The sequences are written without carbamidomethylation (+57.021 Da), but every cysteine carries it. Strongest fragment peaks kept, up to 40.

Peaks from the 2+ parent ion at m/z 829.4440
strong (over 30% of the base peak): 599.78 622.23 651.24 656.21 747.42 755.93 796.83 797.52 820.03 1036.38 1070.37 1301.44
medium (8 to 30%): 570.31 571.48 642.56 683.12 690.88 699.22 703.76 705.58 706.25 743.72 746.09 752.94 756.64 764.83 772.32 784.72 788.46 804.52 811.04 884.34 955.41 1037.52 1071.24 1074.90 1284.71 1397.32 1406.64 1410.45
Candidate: GGRHVDYVADQIVTK (confidence 98%)
Error: +9.1 ppm | Source protein: DNA topoisomerase 2-alpha (TOP2A, P11388) | Position in protein: 322-336 | Neutral mass: 1656.873 Da | Stretches of unproven order: R3-D6, Y7-V8, T14-K15
Peak annotations: 1036.38 y9, 772.32 y13^2, 622.23 b6, 884.34 b8, 955.41 b9, 1070.37 b10, 599.78 b11^2, 656.21 b12^2, 1410.45 b13, 570.31 y5-H2O, 820.03 parent-H2O^2, 1037.52 y9 M+1, 1071.24 b10 M+1

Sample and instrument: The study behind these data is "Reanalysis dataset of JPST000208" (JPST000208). The sample is from Homo sapiens. Conditions of this sample: material: cultured cells; health: colorectal cancer; mixed cell lines: SW480 (non-metastatic) and SW620 (metastatic). Enzymatic digestion was performed using trypsin. Measurements were performed with LTQ Orbitrap Velos as the instrument. Low-resolution MS/MS; allow 0.5 m/z on fragment masses.